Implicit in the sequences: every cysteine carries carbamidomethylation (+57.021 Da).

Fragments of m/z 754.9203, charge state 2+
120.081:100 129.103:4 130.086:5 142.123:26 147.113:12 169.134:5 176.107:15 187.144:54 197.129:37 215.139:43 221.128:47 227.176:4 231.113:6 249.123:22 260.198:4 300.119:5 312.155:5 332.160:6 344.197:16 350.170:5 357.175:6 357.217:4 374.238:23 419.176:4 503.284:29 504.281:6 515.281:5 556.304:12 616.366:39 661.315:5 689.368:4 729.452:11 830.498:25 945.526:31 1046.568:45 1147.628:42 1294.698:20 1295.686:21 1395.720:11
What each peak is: y1 +K at 147.113, y2 +L at 260.198, y3 +N at 374.238, y4 +E at 503.284, y5 +L at 616.366, y6 +I at 729.452, y7 +T at 830.498, y8 +D at 945.526, y9 +T at 1046.568, y10 +T at 1147.628, y11 +F at 1294.698, y12 +T at 1395.720, b2 +IT at 215.139, y1-H2O at 129.103, y1-NH3 at 130.086, y3-NH3 at 357.217, y9-NH3^2+ at 515.281, y12-H2O^2+ at 689.368, b2-H2O at 197.129, b3-H2O at 344.197, b6-H2O at 661.315, a2 at 187.144, internal-TF-CO at 221.128, internal-IL at 227.176, internal-TF-H2O at 231.113, internal-TF at 249.123, internal-TFT-H2O at 332.160, internal-TFT at 350.170, internal-LEN at 357.175, internal-TTDT at 419.176, imm F at 120.081
Call: ITFTTDTILENLK
P(correct): 99%
PTMs: none | Chemical formula: C68H113N15O23 | Mass error: +8.4 ppm | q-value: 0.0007 | Observed mass: 1507.826 Da | Residues the ladder does not order: none

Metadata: Protease used: trypsin. Instrument: Q Exactive.